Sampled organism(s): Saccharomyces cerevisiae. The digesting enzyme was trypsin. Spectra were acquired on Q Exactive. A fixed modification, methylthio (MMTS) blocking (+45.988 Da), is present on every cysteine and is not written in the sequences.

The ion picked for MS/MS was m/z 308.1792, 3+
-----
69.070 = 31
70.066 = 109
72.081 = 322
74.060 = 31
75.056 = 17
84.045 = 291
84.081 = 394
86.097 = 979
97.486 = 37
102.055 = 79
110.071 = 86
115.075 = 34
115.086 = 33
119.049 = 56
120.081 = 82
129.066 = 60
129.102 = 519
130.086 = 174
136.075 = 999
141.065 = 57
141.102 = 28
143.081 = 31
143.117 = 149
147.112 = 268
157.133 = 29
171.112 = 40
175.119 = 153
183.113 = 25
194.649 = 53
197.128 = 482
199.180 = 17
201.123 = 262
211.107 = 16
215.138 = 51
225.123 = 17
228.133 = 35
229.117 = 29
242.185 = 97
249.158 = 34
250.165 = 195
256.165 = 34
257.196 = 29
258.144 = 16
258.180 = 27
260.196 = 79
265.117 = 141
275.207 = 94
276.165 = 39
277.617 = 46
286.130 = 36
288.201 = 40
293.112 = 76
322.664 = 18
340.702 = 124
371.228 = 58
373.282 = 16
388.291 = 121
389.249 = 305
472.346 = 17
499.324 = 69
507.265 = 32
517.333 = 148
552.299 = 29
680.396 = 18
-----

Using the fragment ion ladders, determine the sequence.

Precursor m/z = 308.1792, charge = 3+, neutral mass = 921.516 Da.

y series, C-terminal end first, starting from the mass of water plus a proton (19.018):
y1 147.112: +128.094 = K
y2 275.207: +128.095 = K
y3 388.291: +113.084 = L/I
y4 517.333: +129.042 = E
y5 680.396: +163.063 = Y
The gap from the last y ion to the whole peptide (MH+) is 242.13, which corresponds to a gap that could be E + L/I, or K + N

Partial sequence: [242.13 Da]YELKK. Mass does not tell L from I, so L stands for either.

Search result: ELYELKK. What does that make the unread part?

EL weighs 242.127, for the gap of 242.13.
Its calculated mass is 921.517 Da, and the precursor gives 921.516.

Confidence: 0.99
Annotated peaks:
- 147.112: y(1)
- 74.060: y(1)++
- 275.207: y(2)
- 388.291: y(3)
- 194.649: y(3)++
- 517.333: y(4)
- 680.396: y(5)
- 340.702: y(5)++
- 129.102: y(1)-H2O
- 130.086: y(1)-NH3
- 257.196: y(2)-H2O
- 258.180: y(2)-NH3
- 499.324: y(4)-H2O
- 250.165: y(4)-H2O++
- 225.123: b(2)-H2O
- 102.055: a(1)
- 215.138: a(2)
- 242.185: LK internal
- 265.117: YE-CO internal
- 293.112: YE internal
- 371.228: ELK internal
- 84.045: immonium E-H2O
- 84.081: immonium K-NH3
- 86.097: immonium L/I
- 136.075: immonium Y